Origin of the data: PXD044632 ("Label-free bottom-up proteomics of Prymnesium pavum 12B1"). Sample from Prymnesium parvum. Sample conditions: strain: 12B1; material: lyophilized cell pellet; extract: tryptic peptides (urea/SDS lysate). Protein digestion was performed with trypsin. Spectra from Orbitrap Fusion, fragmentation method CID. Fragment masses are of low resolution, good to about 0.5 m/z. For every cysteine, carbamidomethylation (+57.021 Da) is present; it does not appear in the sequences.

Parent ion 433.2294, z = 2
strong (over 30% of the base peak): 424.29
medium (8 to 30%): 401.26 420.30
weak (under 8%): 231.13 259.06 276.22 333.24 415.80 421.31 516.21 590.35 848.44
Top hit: QFGISWK
Certainty: 98%
Intensity explained: 81%; Backbone bonds with an ion: 2 of 6; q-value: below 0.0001; Protein: Nucleoside-diphosphate kinase (AB1Y20_013853, A0AB34IGK2)
Annotation:
| m/z | ion |
|---|---|
| 276.22 | b(2) |
| 420.30 | y(3) |
| 421.31 | y(3) iso1 |
| 424.29 | prec-H2O(2+) |
| 590.35 | y(5) |